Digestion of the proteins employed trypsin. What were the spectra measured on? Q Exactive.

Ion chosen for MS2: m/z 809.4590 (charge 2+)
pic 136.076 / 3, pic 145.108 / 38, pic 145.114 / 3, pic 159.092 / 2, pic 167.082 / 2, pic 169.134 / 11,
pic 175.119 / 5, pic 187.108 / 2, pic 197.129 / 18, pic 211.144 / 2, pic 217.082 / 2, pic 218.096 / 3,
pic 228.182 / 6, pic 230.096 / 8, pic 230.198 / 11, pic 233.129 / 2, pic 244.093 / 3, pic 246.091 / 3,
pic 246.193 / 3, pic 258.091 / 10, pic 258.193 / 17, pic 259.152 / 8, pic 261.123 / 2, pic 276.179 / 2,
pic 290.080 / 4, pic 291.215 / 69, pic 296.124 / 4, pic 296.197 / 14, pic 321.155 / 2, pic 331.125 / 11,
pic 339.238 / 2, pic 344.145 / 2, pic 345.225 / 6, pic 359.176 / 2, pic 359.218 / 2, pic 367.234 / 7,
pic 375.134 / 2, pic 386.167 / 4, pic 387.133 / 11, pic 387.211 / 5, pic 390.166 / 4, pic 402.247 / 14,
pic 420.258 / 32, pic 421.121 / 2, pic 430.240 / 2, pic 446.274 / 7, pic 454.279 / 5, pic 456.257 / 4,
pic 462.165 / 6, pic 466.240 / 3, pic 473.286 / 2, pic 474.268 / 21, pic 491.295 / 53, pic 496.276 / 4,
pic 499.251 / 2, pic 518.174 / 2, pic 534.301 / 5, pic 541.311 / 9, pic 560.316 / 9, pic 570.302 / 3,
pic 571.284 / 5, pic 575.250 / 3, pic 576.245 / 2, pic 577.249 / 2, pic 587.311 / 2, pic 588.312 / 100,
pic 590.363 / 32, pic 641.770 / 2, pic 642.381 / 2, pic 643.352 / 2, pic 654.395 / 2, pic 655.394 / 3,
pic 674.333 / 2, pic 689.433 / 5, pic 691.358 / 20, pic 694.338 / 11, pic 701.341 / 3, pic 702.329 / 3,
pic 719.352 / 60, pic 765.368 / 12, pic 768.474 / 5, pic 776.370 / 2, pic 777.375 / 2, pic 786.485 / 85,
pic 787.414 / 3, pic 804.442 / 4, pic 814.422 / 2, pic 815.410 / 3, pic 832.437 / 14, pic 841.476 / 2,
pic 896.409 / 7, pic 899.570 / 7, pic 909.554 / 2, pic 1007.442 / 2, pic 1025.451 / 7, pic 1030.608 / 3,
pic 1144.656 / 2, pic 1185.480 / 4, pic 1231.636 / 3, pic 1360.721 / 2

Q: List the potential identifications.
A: (+144.10)-ISENMIPVVAEK(+144.10) [99%]

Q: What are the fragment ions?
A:
mz,ion
291.22,y1
420.26,y2
491.30,y3
590.36,y4
689.43,y5
786.49,y6
899.57,y7
1030.61,y8
1144.66,y9
1360.72,y11
258.19,b1
345.23,b2
474.27,b3
588.31,b4
719.35,b5
832.44,b6
402.25,y2-18
473.29,y3-18
768.47,y6-18
456.26,b3-18
570.30,b4-18
571.28,b4-17
701.34,b5-18
702.33,b5-17
814.42,b6-18
815.41,b6-17
230.20,a1
446.27,a3
560.32,a4
691.36,a5
804.44,a6
169.13,internal PV-28
197.13,internal PV
211.14,internal IP
217.08,internal SE
218.10,internal NM-28
244.09,internal EN
246.09,internal NM
296.20,internal PVV
331.13,internal SEN
359.18,internal NMI
367.23,internal PVVA
375.13,internal ENM
462.17,internal SENM
496.28,internal PVVAE
145.11,tag ion

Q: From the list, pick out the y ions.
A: y1, y2, y3, y4, y5, y6, y7, y8, y9 and y11.

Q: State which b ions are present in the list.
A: b1, b2, b3, b4, b5 and b6.

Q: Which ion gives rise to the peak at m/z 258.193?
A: It is b1 at m/z 258.193: the first residue (I), charge 1+.

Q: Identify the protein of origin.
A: Carboxylesterase 1D (Ces1d, Q8VCT4), residues 389 to 400.